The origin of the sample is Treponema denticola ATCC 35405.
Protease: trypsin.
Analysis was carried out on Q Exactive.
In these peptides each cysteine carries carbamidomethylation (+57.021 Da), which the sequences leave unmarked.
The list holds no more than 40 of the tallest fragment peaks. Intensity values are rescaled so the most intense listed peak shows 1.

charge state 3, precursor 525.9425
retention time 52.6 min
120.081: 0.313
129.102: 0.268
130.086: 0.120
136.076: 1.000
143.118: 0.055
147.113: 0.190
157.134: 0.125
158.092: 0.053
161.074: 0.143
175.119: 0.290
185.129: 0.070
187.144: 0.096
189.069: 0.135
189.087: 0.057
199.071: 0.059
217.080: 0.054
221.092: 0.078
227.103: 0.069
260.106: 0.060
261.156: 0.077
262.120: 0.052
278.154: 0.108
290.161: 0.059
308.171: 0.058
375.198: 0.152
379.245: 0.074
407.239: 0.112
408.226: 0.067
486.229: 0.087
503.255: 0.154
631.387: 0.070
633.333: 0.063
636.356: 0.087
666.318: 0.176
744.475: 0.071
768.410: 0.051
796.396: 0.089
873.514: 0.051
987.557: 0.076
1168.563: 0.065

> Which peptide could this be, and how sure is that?
GMALSENELNTLKR [98%]

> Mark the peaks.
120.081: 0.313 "?"
129.102: 0.268 "?"
130.086: 0.120 "?"
136.076: 1.000 "?"
143.118: 0.055 "?"
147.113: 0.190 "?"
157.134: 0.125 "?"
158.092: 0.053 "y1-NH3"
161.074: 0.143 "a2"
175.119: 0.290 "y1"
185.129: 0.070 "?"
187.144: 0.096 "?"
189.069: 0.135 "b2"
189.087: 0.057 "?"
199.071: 0.059 "?"
217.080: 0.054 "?"
221.092: 0.078 "?"
227.103: 0.069 "?"
260.106: 0.060 "b3"
261.156: 0.077 "?"
262.120: 0.052 "?"
278.154: 0.108 "?"
290.161: 0.059 "?"
308.171: 0.058 "?"
375.198: 0.152 "?"
379.245: 0.074 "?"
407.239: 0.112 "?"
408.226: 0.067 "?"
486.229: 0.087 "?"
503.255: 0.154 "?"
631.387: 0.070 "y5"
633.333: 0.063 "?"
636.356: 0.087 "?"
666.318: 0.176 "?"
744.475: 0.071 "y6"
768.410: 0.051 "?"
796.396: 0.089 "?"
873.514: 0.051 "y7"
987.557: 0.076 "y8"
1168.563: 0.065 "?"

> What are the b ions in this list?
b2 and b3.

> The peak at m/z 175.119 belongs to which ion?
At m/z 175.119 the ion is y1, which denotes the last residue (R), charge 1+.

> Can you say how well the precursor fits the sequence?
Computed m/z 525.9435, giving -1.9 ppm error.